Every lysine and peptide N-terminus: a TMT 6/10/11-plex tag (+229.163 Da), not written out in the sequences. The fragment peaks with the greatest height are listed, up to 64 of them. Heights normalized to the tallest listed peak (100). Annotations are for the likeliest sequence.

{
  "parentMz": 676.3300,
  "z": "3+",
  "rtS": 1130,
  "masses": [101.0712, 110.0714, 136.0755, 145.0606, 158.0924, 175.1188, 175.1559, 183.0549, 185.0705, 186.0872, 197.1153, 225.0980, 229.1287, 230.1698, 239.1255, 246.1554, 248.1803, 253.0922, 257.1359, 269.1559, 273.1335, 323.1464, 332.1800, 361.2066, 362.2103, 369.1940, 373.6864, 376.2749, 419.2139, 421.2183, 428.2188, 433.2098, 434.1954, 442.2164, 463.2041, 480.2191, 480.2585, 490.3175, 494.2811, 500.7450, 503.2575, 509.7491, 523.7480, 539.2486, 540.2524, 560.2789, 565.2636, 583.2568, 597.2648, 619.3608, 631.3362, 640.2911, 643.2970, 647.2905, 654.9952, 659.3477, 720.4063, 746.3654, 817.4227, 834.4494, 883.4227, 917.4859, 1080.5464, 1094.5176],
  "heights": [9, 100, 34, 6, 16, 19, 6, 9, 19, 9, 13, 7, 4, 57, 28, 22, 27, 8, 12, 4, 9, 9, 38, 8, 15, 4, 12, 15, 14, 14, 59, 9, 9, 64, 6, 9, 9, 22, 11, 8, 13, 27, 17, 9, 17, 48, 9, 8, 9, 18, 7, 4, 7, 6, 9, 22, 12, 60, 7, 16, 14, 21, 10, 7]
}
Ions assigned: 376.2749: y1 +K | 490.3175: y2 +N | 619.3608: y3 +E | 720.4063: y4 +T | 834.4494: y5 +N | 494.2811: b2 +YT | 631.3362: b3 +H | 746.3654: b4 +D | 373.6864: b4²⁺ | 883.4227: b5 +H | 442.2164: b5²⁺ | 523.7480: b6²⁺ +Y | 597.2648: b7²⁺ +M[Oxidation] | 817.4227: y5-NH3 | 917.4859: y6-CH4SO | 1080.5464: y7-CH4SO | 433.2098: b5-H2O²⁺ | 654.9952: parent-CH4SO³⁺ | 110.0714: immonium H | 136.0755: immonium Y | 230.1698: tag ion
Top hit: YTHDHYM[Oxidation]NTENK
Match confidence: almost certain, 99%
PTMs: oxidation on M7; Error: +3.0 ppm; Protein match: AP2 domain transcription factor, putative (PF3D7_0613800, C6KSY0); Species: Plasmodium falciparum; Peptide ends: one end was not made by the enzyme; Order not fixed by the main ion series: Y1-T2

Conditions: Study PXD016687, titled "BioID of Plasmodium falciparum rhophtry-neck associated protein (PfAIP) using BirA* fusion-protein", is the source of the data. Taxonomy: Plasmodium falciparum. The sample: material: schizont-infected erythrocytes; genotype: PfAIP-2xFKBP-GFP with mCherry-FRB-BirA* ligase; extract: streptavidin enrichment of biotinylated proteins; method: TMT labelling, nanoLC-MS/MS Q Exactive Plus, positive DDA; mixed samples: rapalog-treated and untreated. The peptides come from proteins digested with trypsin.